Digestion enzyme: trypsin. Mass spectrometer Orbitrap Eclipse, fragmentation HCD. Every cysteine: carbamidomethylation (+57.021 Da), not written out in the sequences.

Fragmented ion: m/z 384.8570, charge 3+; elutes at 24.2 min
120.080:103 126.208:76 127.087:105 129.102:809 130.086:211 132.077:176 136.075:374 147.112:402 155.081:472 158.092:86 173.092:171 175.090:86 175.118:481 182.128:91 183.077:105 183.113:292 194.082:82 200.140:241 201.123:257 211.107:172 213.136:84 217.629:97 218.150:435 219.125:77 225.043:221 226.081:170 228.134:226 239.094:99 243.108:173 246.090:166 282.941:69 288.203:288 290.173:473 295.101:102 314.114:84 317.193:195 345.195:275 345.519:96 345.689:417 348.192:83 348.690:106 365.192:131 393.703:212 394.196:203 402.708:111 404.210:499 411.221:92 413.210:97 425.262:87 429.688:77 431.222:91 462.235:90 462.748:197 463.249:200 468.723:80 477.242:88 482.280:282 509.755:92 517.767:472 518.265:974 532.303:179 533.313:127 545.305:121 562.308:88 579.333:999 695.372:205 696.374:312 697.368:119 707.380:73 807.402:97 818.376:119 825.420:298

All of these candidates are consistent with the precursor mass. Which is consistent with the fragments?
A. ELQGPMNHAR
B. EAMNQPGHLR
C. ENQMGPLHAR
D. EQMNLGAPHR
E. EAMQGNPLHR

Option B, EAMNQPGHLR.

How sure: very strong, 99%
Peak labels: 175.118 = y1; 288.203 = y2; 425.262 = y3; 213.136 = y3^2+; 482.280 = y4; 579.333 = y5; 290.173 = y5^2+; 411.221 = y7^2+; 158.092 = y1-NH3; 562.308 = y5-NH3; 345.689 = y6-NH3^2+; 402.708 = y7-NH3^2+; 183.077 = b2-H2O; 314.114 = b3-H2O; 173.092 = a2